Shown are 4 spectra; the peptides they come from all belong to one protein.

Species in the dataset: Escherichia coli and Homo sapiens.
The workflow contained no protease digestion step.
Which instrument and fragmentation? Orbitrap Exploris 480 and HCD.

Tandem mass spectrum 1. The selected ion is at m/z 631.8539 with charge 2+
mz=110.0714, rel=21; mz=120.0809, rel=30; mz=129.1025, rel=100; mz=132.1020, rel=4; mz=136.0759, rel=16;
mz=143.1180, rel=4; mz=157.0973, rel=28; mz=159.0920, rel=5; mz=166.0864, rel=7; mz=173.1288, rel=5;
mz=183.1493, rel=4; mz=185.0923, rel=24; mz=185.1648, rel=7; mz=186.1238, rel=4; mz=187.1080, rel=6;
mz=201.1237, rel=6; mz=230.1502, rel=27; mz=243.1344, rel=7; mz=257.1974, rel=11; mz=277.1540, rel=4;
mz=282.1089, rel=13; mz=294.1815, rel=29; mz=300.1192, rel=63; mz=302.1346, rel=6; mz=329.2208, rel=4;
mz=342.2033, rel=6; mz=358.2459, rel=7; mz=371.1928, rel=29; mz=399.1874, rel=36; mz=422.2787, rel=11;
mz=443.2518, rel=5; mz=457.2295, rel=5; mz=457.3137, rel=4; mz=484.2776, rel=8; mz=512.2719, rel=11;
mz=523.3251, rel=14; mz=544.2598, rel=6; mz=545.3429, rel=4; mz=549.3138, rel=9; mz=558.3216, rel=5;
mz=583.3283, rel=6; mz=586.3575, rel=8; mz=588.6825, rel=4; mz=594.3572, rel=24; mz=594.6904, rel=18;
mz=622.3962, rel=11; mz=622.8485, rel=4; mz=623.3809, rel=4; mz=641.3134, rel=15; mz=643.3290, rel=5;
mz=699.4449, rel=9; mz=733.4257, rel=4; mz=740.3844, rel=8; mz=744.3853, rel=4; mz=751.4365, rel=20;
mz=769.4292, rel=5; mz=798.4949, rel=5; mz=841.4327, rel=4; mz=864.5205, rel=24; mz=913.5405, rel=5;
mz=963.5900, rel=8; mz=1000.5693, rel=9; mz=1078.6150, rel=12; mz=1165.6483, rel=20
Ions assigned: 166.0864 = y(1) +F, 294.1815 = y(2) +K, 422.2787 = y(3) +K, 523.3251 = y(4) +T, 622.3962 = y(5) +V, 751.4365 = y(6) +E, 864.5205 = y(7) +L, 963.5900 = y(8) +V, 1078.6150 = y(9) +D, 1165.6483 = y(10) +S, 583.3283 = y(10)++, 185.0923 = b(2) +PS, 300.1192 = b(3) +D, 399.1874 = b(4) +V, 512.2719 = b(5) +L, 641.3134 = b(6) +E, 740.3844 = b(7) +V, 841.4327 = b(8) +T, 549.3138 = b(10)++ +KK, 277.1540 = y(2)-NH3, 733.4257 = y(6)-H2O, 282.1089 = b(3)-H2O, 157.0973 = a(2), 371.1928 = a(4), 484.2776 = a(5), 622.8485 = parent-H2O++, 173.1288 = internal VT-CO, 201.1237 = internal VT, 230.1502 = internal TK, 243.1344 = internal LE, 257.1974 = internal KK, 302.1346 = internal SDV, 329.2208 = internal VTK, 342.2033 = internal VLE, 358.2459 = internal TKK, 443.2518 = internal LEVT, 457.2295 = internal DVLE, 457.3137 = internal VTKK, 120.0809 = immonium F
Match: PSDVLEVTKKF
Confidence: 99%
Next best: none close

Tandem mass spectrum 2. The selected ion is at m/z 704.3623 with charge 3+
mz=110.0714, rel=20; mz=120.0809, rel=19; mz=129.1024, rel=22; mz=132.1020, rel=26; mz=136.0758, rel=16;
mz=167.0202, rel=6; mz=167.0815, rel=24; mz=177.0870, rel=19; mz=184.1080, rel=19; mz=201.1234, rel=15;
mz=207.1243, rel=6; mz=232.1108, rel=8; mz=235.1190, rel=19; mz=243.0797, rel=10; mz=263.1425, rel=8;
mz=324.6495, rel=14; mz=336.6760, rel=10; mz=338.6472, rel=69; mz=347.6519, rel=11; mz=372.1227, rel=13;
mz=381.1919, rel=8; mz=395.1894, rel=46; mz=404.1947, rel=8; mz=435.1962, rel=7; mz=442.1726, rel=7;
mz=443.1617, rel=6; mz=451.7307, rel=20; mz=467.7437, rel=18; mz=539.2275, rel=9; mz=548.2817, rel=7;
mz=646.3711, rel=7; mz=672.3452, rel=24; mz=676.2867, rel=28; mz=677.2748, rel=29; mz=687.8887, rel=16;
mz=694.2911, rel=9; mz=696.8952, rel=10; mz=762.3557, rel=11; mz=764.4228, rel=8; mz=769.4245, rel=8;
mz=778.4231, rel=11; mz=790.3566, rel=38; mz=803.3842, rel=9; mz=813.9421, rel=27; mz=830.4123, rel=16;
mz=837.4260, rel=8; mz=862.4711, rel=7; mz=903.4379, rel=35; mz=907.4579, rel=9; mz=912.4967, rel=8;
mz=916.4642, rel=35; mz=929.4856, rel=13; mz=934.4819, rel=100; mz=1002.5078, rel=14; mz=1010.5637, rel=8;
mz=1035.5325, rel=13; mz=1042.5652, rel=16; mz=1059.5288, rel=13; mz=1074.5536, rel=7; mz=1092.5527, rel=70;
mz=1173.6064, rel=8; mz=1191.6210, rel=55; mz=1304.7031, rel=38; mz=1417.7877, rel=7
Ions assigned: 132.1020 = y(1) +L, 263.1425 = y(2) +M, 837.4260 = y(7), 934.4819 = y(8) +P, 467.7437 = y(8)++, 1035.5325 = y(9) +T, 1092.5527 = y(10) +G, 1191.6210 = y(11) +V, 1304.7031 = y(12) +I, 1417.7877 = y(13) +I, 694.2911 = b(6), 347.6519 = b(6)++, 404.1947 = b(7)++ +I, 916.4642 = y(8)-H2O, 1173.6064 = y(11)-H2O, 243.0797 = b(2)-NH3, 372.1227 = b(3)-NH3, 442.1726 = b(4)-H2O, 443.1617 = b(4)-NH3, 539.2275 = b(5)-H2O, 676.2867 = b(6)-H2O, 677.2748 = b(6)-NH3, 338.6472 = b(6)-H2O++, 790.3566 = b(7)-NH3, 395.1894 = b(7)-H2O++, 903.4379 = b(8)-NH3, 451.7307 = b(8)-H2O++, 1002.5078 = b(9)-NH3, 1059.5288 = b(10)-NH3, 232.1108 = a(2), 207.1243 = internal PH-CO, 235.1190 = internal PH, 435.1962 = internal EAPH, 672.3452 = internal PGRVFD, 110.0714 = immonium H, 120.0809 = immonium F
Match: QMEAPHIIVGTPGRVFDML
Confidence: 99%
Next best: none close

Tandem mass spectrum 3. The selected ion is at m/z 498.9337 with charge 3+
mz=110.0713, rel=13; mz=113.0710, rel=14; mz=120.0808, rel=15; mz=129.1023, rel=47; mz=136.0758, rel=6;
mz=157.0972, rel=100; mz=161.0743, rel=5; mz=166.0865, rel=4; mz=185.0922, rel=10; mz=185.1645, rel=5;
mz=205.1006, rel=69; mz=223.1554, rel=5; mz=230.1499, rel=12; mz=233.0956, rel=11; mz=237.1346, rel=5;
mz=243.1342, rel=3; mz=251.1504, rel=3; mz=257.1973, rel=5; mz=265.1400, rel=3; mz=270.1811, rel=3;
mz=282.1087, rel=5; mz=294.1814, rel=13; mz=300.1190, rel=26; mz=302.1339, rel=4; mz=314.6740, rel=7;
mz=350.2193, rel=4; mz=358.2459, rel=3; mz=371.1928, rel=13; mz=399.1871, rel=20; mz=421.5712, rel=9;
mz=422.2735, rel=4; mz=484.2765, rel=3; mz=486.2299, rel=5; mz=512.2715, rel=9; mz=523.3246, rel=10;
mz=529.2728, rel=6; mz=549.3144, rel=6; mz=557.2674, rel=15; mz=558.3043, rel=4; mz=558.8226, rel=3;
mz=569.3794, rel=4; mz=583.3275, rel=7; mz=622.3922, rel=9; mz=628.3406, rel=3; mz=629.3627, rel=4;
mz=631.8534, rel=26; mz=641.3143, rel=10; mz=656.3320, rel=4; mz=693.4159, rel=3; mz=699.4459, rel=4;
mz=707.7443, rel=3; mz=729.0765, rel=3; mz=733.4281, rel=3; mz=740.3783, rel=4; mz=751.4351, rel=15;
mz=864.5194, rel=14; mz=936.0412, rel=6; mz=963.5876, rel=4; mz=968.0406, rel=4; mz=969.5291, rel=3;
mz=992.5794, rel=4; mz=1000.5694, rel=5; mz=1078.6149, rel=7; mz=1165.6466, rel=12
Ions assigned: 166.0865 = y(1) +F, 294.1814 = y(2) +K, 422.2735 = y(3) +K, 523.3246 = y(4) +T, 622.3922 = y(5) +V, 751.4351 = y(6) +E, 864.5194 = y(7) +L, 963.5876 = y(8) +V, 1078.6149 = y(9) +D, 1165.6466 = y(10) +S, 583.3275 = y(10)++, 631.8534 = y(11)++ +P, 421.5712 = y(11)+++, 233.0956 = b(2) +TM, 733.4281 = y(6)-H2O, 205.1006 = a(2), 282.1087 = internal PSD-H2O, 300.1190 = internal PSD, 302.1339 = internal SDV, 358.2459 = internal TKK, 399.1871 = internal PSDV, 512.2715 = internal PSDVL, 641.3143 = internal PSDVLE, 120.0808 = immonium F
Match: TMPSDVLEVTKKF
Confidence: 99%
Next best: none close

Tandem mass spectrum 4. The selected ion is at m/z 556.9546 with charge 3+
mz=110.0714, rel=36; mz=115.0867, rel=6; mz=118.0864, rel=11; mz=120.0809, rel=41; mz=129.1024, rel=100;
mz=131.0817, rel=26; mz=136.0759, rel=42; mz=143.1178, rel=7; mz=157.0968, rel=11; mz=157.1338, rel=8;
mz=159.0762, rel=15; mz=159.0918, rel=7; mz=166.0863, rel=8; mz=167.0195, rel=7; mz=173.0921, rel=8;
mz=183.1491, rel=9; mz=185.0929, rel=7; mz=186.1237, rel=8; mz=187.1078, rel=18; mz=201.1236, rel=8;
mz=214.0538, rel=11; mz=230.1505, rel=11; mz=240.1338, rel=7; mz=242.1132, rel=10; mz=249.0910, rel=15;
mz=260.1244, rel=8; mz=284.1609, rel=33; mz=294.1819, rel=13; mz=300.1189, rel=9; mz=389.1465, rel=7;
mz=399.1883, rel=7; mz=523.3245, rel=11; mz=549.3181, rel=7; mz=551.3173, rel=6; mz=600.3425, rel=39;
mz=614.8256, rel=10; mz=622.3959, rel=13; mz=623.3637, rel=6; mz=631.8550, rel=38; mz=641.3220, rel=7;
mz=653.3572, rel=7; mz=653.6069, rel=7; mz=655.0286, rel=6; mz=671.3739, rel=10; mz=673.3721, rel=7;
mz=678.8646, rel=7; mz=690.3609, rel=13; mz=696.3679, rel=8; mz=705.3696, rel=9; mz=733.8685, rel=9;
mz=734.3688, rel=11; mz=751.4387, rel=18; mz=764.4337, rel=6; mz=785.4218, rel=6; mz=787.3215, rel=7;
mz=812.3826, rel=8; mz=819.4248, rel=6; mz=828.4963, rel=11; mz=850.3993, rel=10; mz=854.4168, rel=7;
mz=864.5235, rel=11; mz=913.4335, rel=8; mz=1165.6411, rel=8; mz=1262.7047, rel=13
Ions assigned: 166.0863 = y(1) +F, 294.1819 = y(2) +K, 523.3245 = y(4) +TK, 622.3959 = y(5) +V, 751.4387 = y(6) +E, 864.5235 = y(7) +L, 1165.6411 = y(10) +SDV, 1262.7047 = y(11) +P, 631.8550 = y(11)++, 705.3696 = y(12)++ +M(+15.99), 159.0762 = b(2) +SA, 260.1244 = b(3) +T, 673.3721 = y(12)-CH4SO++, 696.3679 = y(12)-H2O++, 242.1132 = b(3)-H2O, 389.1465 = b(4)-H2O, 787.3215 = b(8)-H2O, 131.0817 = a(2), 300.1189 = internal PSD, 399.1883 = internal PSDV, 120.0809 = immonium F
Match: SATM(+15.99)PSDVLEVTKKF
Confidence: 99%
Next best: none close

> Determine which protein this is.
Eukaryotic initiation factor 4A-I (EIF4A1, P60842, Homo sapiens).

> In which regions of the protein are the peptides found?
QMEAPHIIVGTPGRVFDML (148-166), SATMPSDVLEVTKKF (213-227), TMPSDVLEVTKKF (215-227), PSDVLEVTKKF (217-227).

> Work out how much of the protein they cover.
34 of its 406 residues (8%).